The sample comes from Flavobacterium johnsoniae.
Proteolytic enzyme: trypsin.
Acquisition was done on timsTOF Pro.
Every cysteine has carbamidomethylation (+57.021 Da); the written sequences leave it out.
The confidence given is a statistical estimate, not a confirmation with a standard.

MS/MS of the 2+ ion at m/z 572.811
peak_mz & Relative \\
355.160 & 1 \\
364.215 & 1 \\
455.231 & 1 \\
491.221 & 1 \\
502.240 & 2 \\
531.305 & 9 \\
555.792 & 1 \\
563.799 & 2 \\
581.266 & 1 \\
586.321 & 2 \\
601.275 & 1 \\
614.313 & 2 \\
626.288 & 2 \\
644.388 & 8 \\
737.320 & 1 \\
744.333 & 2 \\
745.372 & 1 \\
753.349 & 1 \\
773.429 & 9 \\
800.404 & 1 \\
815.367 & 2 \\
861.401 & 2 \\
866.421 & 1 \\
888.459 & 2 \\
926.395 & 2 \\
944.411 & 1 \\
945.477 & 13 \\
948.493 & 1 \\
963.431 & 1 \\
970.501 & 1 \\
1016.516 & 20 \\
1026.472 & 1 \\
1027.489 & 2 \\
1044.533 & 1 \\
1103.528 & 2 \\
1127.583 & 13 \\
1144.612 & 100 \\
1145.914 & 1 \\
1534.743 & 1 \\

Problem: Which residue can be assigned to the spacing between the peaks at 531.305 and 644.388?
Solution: Observed difference: 113.083. Matching residue: leucine or isoleucine (L/I). Residue mass: 113.084.

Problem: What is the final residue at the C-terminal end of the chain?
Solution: Arginine, written R.

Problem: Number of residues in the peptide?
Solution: Length: 10 residues.

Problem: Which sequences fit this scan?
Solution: KAGDEIWVAR - firm, 99%

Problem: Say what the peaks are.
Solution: 531.31: y4 | 644.39: y5 +I | 773.43: y6 +E | 888.46: y7 +D | 945.48: y8 +G | 1016.52: y9 +A | 614.31: b6 | 800.40: b7 +W | 970.50: b9 +VA | 355.16: b4-NH3 | 586.32: a6 | 563.80: parent-H2O++ | 1144.61: parent

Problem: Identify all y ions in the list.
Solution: y4, y5, y6, y7, y8 and y9.

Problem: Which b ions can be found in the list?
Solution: b6, b7 and b9.

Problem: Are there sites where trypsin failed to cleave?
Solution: It contains 1, located after K1.